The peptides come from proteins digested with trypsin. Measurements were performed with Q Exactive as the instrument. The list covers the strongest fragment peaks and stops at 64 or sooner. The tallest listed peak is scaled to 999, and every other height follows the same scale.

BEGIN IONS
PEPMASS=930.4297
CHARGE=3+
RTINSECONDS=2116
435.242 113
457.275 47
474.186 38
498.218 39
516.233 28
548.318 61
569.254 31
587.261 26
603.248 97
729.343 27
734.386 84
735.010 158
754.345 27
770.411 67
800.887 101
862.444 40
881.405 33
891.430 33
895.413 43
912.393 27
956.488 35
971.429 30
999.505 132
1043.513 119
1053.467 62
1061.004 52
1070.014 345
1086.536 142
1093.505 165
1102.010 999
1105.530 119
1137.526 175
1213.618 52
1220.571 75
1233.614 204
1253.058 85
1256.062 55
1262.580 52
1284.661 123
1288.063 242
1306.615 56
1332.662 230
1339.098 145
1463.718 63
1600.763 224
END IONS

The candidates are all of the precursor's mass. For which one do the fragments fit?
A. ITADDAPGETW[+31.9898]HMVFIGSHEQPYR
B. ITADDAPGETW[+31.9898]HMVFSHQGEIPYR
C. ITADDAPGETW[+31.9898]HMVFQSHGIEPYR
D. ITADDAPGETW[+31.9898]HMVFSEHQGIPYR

Candidate B: ITADDAPGETW[+31.9898]HMVFSHQGEIPYR. b and y ions with a match: 14 for A, 18 for B, 15 for C and 16 for D.

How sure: 90%
Peak annotations:
m/z 435.24: y3
m/z 498.22: b5-H2O
m/z 516.23: b5
m/z 548.32: y4
m/z 569.25: b6-H2O
m/z 587.26: b6
m/z 734.39: y6
m/z 800.89: y13++
m/z 862.44: y7
m/z 971.43: b10
m/z 999.51: y8
m/z 1053.47: y17++
m/z 1086.54: y9
m/z 1093.51: y18-NH3++
m/z 1102.01: y18++
m/z 1137.53: y19++
m/z 1233.61: y10
m/z 1288.06: y22++
m/z 1332.66: y11
m/z 1463.72: y12
m/z 1600.76: y13